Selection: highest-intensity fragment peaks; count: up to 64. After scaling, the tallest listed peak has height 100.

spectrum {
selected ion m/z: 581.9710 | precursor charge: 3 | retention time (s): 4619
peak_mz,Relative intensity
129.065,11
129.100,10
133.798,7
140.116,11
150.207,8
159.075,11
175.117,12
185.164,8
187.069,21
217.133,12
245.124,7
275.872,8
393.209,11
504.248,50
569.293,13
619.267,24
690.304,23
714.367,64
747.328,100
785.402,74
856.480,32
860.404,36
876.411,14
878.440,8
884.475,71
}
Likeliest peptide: RTLEVDAVIGADGANSR
Assignment confidence: 99%
Competing matches: none found
PTMs: none; Chemical formula: C71H122N24O27; Calculated monoisotopic mass: 1742.8911 Da; Precursor mass error: +0.0 ppm; Backbone bonds with an ion: 8 of 16; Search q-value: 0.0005; Observed mass: 1742.891 Da; Stretches of unproven order: R1-D6, G13-S16
Fragment matches:
129.07 → internal-GA
159.08 → internal-DA-28
175.12 → y1
187.07 → internal-DA
245.12 → y2-17
393.21 → b7^2
504.25 → y5
619.27 → y6
690.30 → y7
714.37 → b6
747.33 → y8
785.40 → b7
856.48 → a8
860.40 → y9
884.48 → b8

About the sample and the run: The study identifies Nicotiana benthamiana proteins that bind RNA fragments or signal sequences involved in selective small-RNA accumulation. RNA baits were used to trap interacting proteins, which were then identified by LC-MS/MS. Sample details: organism: Nicotiana benthamiana. Protease for the digest: trypsin. For these measurements the instrument was Orbitrap Exploris 480 and fragmentation was done by HCD.